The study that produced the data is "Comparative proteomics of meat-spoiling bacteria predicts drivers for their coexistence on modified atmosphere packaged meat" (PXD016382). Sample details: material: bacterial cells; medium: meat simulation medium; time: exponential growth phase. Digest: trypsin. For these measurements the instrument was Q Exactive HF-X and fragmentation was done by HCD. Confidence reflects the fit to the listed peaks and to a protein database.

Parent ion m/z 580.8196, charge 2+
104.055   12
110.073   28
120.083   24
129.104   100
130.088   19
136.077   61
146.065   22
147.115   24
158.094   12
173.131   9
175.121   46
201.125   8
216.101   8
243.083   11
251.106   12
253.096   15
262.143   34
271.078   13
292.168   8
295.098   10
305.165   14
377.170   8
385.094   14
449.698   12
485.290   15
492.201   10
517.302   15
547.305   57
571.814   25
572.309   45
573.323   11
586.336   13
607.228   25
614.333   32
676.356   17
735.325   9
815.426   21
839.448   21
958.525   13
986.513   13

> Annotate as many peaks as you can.
y1 +R	175.121
y4 +PQF	547.305
y5 +E	676.356
b3 +AGS	216.101
b5 +IR	485.290
b6 +E	614.333
b8 +PQ	839.448
b9 +F	986.513
y1-NH3	158.094
y2-NH3	305.165
y6-NH3	815.426
a6	586.336
a9	958.525
precursor-H2O++	571.814
precursor-NH3++	572.309
immonium F	120.083

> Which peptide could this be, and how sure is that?
AGSIREPQFR [99%]

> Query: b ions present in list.
b3, b5, b6, b8 and b9.

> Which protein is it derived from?
Large ribosomal subunit protein uL4 (rplD, A0AB35FZW6, Leuconostoc gelidum), residues 75 to 84 (other genes whose proteins hold it: 1).

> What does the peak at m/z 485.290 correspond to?
Peak at m/z 485.290, assigned b5: the first 5 residues (AGSIR), charge 1+.